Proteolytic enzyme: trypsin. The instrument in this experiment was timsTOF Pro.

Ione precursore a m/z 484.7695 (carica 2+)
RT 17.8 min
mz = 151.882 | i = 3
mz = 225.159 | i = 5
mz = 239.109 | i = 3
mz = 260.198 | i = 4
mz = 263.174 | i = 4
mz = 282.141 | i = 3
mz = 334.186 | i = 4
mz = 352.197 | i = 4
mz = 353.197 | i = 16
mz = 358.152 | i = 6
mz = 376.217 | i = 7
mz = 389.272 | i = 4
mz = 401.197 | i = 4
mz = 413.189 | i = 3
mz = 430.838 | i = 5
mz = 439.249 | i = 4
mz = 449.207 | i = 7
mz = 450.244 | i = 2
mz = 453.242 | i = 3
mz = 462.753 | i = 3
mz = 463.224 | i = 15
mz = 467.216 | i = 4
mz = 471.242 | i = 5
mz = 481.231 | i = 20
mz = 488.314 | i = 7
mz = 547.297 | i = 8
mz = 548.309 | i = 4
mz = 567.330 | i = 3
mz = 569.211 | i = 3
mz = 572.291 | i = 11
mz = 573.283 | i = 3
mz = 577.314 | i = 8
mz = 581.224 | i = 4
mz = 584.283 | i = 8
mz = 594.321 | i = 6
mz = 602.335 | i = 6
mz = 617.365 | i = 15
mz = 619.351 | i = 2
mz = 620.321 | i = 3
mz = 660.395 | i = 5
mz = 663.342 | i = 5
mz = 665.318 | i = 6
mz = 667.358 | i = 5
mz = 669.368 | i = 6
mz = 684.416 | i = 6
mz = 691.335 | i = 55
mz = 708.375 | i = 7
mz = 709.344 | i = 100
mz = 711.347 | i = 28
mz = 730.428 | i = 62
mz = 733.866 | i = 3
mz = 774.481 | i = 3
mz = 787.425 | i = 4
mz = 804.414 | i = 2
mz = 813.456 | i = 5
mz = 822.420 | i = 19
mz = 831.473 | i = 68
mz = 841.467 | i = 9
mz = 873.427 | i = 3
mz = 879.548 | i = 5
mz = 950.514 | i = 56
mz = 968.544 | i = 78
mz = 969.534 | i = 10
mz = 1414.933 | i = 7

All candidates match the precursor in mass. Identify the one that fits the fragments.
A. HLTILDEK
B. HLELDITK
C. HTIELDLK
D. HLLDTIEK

Answer: C
b and y ions matched to peaks: 3 for A, 2 for B, 9 for C and 2 for D.

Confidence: 99%
Matched peaks: 709.344 b6, 831.473 y7, 730.428 y6, 691.335 b6-H2O, 481.231 b4, 822.420 b7, 463.224 b4-H2O, 488.314 y4, 594.321 b5, 471.242 IELD internal, 813.456 y7-H2O, 334.186 b3-H2O, 260.198 y2, 352.197 b3, 239.109 b2, 453.242 a4, 804.414 b7-H2O